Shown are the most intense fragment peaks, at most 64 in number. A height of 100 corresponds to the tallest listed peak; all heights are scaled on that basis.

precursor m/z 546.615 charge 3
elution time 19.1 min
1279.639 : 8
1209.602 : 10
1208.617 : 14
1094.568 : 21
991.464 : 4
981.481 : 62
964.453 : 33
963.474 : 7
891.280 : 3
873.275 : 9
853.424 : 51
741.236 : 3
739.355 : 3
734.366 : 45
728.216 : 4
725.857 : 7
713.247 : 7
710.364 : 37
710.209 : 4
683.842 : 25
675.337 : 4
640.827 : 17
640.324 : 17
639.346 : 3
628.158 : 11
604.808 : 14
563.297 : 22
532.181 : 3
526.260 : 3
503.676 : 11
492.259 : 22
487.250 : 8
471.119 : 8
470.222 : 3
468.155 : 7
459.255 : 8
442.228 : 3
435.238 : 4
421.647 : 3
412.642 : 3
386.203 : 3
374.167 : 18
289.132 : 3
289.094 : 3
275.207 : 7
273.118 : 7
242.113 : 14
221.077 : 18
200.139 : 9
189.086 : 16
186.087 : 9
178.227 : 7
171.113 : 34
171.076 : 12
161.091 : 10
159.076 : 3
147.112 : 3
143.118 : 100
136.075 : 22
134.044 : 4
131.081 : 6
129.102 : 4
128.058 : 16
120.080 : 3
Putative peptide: AVTSANIQE(+14.02)FAGC(+57.02)KK (confidence 0.90)
PTMs: methylation on E9 and carbamidomethylation on C13 | Formula: C70H116N20O23S | Explained intensity: 76% | Cleavages seen: 13 of 14 | Source protein: Receptor tyrosine-protein kinase erbB-2 (ERBB2, P04626) | Location: 355-369 | Species: Homo sapiens | Neutral mass: 1636.823 Da
Assignments: 147.112 (y1); 275.207 (y2); 435.238 (y3); 492.259 (y4); 563.297 (y5); 710.364 (y6); 853.424 (y7); 981.481 (y8); 1094.568 (y9); 1208.617 (y10); 604.808 (y10²⁺); 1279.639 (y11); 640.324 (y11²⁺); 683.842 (y12²⁺); 734.366 (y13²⁺); 171.113 (b2); 129.102 (y1-H2O); 963.474 (y8-H2O); 964.453 (y8-NH3); 725.857 (y13-NH3²⁺); 526.260 (b6-H2O); 639.346 (b7-H2O); 143.118 (a2); 131.081 (SA-CO internal); 159.076 (SA internal); 161.091 (TS-CO internal); 171.076 (TS-H2O internal); 186.087 (AN internal); 189.086 (TS internal); 273.118 (SAN internal); 289.094 (AGC(+57.02) internal); 289.132 (C(+57.02)K internal); 374.167 (TSAN internal); 386.203 (SANI internal); 120.080 (imm(F)); 640.827 (y11²⁺ isotope)

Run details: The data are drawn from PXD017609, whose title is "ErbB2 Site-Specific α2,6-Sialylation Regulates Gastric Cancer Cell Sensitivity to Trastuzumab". The sample originates from Homo sapiens. Digestion: trypsin. Acquisition details: instrument Orbitrap Fusion, fragmentation HCD.